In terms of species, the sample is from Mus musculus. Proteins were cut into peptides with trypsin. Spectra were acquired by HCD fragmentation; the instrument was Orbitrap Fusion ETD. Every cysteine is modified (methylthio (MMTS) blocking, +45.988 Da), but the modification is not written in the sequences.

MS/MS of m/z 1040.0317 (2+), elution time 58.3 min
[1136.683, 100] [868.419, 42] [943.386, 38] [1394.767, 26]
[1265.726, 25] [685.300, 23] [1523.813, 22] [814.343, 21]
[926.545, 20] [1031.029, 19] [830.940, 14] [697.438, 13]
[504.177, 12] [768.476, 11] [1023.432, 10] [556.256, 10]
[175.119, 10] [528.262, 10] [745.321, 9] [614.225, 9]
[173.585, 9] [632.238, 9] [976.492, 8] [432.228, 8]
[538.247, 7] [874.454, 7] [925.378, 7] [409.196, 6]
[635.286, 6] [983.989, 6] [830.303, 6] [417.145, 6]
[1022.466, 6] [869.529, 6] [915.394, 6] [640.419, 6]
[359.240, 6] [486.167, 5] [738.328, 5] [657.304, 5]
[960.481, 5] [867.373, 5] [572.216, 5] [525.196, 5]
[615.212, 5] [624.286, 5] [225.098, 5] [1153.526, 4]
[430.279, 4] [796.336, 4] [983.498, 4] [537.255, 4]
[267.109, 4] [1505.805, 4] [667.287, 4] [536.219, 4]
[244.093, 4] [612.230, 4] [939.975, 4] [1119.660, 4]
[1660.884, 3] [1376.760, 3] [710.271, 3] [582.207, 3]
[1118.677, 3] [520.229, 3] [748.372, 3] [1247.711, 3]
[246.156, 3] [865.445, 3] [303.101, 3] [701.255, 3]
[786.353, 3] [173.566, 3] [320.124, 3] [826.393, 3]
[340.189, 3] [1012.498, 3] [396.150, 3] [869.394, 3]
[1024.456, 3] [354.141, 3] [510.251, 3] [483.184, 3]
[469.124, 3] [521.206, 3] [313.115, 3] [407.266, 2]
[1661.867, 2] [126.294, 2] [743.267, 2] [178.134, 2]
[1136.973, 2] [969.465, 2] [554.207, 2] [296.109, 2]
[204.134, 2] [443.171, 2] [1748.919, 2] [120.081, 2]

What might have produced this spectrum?
ISMSHEEEPLGTAGPLALAR
Confidence in the match: near certain, 99%
Lower-ranked matches: n/a

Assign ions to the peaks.
mz,ion
175.119,y(1)
225.098,int(SH)
246.156,y(2)
267.109,int(HE)
340.189,int(EPL)
354.141,int(SHE)
359.240,y(3)
396.150,int(HEE)
430.279,y(4)
443.171,int(SMSH)
483.184,int(SHEE)
525.196,int(HEEE)
528.262,a(5)
538.247,b(5)-H2O
556.256,b(5)
640.419,y(6)
657.304,a(6)
667.287,b(6)-H2O
685.300,b(6)
697.438,y(7)
768.476,y(8)
786.353,a(7)
796.336,b(7)-H2O
814.343,b(7)
830.940,y(16)++
865.445,y(17)-H2O++
869.529,y(9)
874.454,y(17)++
915.394,a(8)
925.378,b(8)-H2O
926.545,y(10)
939.975,y(18)++
943.386,b(8)
983.498,y(19)++
1031.029,precursor-H2O++
1118.677,y(12)-H2O
1119.660,y(12)-NH3
1136.683,y(12)
1153.526,b(10)
1247.711,y(13)-H2O
1265.726,y(13)
1376.760,y(14)-H2O
1394.767,y(14)
1505.805,y(15)-H2O
1523.813,y(15)
1660.884,y(16)